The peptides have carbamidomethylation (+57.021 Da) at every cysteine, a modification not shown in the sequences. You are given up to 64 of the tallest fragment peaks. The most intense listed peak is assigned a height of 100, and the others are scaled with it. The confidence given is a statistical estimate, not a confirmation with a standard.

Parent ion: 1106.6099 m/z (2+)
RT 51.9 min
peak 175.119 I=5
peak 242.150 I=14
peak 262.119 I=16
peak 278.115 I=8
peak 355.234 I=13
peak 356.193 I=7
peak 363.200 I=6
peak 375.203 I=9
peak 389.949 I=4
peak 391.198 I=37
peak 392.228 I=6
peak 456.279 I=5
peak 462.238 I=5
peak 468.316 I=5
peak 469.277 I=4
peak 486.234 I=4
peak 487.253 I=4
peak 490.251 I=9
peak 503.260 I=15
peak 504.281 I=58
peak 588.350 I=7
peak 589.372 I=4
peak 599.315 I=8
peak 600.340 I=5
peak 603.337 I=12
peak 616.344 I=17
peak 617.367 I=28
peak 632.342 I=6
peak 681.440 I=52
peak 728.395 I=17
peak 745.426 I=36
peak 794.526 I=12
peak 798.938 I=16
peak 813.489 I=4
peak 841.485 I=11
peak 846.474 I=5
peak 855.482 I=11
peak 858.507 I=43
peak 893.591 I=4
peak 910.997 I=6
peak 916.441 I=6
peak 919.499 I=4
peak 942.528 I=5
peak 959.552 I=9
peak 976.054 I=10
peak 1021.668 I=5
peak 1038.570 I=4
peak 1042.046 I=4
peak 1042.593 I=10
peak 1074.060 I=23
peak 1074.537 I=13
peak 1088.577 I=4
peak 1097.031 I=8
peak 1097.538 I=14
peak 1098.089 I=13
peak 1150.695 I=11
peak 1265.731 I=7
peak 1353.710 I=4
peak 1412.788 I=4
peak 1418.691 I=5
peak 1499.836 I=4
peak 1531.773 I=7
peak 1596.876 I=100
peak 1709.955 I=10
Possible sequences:
1. FNLQLPSFDEQVIPARLPK, probability 99%
Mods: none | Theoretical neutral mass: 2211.2052 Da | Share of listed intensity explained: 48% | Backbone bonds with an ion: 11 of 18 | Residues the ladder does not order: F1-N2, E10-Q11, P14-K19
Ions assigned: y6 681.440; y7 794.526; y8 893.591; y10 1150.695; y11 1265.731; y12 1412.788; y13 1499.836; y14 1596.876; y14(2+) 798.938; y15 1709.955; y15(2+) 855.482; y17(2+) 976.054; b2 262.119; b3 375.203; b4 503.260; b5 616.344; b12 1418.691; b13 1531.773; y15-H2O(2+) 846.474; y16-NH3(2+) 910.997; b4-NH3 486.234; b5-NH3 599.315; a5 588.350; p-NH3(2+) 1098.089; int. LQ 242.150; int. LQL 355.234; int. NLQ 356.193; int. NLQL 469.277

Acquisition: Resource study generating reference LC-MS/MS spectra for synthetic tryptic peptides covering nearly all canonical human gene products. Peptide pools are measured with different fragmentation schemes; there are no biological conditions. Recorded for this sample: run type: standard. Fragmentation type: HCD. Material: synthetic peptides.